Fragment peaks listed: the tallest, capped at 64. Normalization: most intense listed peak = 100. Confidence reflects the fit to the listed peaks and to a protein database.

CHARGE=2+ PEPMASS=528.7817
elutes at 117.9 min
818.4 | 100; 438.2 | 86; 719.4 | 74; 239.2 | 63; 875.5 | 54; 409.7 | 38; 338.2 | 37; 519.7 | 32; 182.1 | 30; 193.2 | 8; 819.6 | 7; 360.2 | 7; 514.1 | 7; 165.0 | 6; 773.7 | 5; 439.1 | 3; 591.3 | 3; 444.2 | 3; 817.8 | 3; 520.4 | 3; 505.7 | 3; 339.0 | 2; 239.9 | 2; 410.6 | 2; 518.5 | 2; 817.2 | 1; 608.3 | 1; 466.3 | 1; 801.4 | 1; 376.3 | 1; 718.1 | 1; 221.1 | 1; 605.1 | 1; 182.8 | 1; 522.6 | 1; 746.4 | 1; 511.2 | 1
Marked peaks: 182.1 [y1 +Y] | 239.2 [y2 +G] | 338.2 [y3 +V] | 444.2 [b2 +[TMT6plex]-VD] | 591.3 [b3 +F] | 719.4 [b4 +Q] | 818.4 [b5 +V] | 875.5 [b6 +G] | 165.0 [y1-NH3] | 519.7 [parent-H2O 2+] | 819.6 [b5 13C]
Peptide call: [TMT6plex]-VDFQVGY (confidence 99%)
Error: -0.2 ppm | Intensity explained: 69% | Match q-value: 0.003 | From protein: Dolichyl-diphosphooligosaccharide--protein glycosyltransferase subunit 1 (PAPYR_1777, A0ABQ8UTC9) | Protein positions: 361-367 | Measured neutral mass: 1055.549 Da | Order not fixed by the main ion series: V1-D2

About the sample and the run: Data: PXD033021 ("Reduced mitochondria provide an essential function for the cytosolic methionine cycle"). Origin (species): Paratrimastix pyriformis. Digest: trypsin. MS/MS on Orbitrap Fusion, fragmentation by CID. Fragment tolerance: 0.5 m/z.